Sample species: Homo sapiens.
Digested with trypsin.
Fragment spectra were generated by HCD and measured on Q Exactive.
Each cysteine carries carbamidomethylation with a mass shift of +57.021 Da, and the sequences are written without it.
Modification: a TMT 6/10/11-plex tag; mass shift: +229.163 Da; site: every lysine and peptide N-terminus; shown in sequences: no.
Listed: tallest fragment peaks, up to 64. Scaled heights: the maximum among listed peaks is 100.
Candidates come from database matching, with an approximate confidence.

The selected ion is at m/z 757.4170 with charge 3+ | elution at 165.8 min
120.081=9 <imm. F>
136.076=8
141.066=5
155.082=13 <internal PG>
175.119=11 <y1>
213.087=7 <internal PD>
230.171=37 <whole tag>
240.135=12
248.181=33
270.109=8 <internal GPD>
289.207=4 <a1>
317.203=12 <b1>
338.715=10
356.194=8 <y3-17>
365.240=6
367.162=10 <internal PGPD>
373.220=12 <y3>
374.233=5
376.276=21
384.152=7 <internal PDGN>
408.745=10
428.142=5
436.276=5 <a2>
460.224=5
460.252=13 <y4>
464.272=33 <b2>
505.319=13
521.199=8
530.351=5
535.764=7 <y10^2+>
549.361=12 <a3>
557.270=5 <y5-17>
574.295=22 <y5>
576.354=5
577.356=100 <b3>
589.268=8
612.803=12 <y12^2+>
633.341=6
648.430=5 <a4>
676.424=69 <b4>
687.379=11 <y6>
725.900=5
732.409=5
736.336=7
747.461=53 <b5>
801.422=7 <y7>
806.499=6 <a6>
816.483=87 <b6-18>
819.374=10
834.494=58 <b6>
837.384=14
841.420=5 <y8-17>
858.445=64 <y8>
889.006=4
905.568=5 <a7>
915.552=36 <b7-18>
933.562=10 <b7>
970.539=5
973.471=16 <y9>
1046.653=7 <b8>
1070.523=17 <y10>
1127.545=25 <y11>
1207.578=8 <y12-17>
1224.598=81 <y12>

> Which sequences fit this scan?
SFLVASVLPGPDGNINSPTR 0.99

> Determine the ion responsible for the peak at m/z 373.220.
The peak at m/z 373.220 is assigned to y3, which represents the last 3 residues (PTR), charge 1+.